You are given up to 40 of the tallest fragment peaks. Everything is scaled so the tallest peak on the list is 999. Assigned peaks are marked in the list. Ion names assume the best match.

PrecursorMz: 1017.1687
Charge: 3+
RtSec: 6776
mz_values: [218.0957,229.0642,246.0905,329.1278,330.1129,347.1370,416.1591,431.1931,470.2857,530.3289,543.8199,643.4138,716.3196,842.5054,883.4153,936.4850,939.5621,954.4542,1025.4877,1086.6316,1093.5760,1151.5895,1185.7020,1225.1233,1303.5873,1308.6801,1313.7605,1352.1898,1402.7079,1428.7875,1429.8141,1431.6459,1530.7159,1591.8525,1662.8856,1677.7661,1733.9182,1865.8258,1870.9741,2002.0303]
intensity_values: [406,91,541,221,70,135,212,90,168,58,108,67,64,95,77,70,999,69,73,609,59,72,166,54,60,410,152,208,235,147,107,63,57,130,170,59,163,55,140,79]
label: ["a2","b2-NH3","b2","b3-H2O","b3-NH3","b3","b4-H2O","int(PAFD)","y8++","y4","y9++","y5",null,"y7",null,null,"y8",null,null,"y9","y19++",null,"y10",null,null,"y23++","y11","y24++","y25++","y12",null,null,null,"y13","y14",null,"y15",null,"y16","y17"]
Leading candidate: NMTSPAFDALMHAAYDQVFPAQLELIR
ID confidence: very strong, 99%
Modifications: none
Share of listed intensity explained: 87%
From protein: Putative transcriptional regulator, Crp/Fnr family (Pden_4238, A1B9V8)
Order not fixed by the main ion series: N1-M2, P5-D8, A9-L10, A21-Q22, E24-R27

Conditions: In terms of species, the sample is from Paracoccus denitrificans SD1. Sample conditions: material: cells. The digesting enzyme was trypsin. Acquired on Orbitrap Exploris 480 with HCD.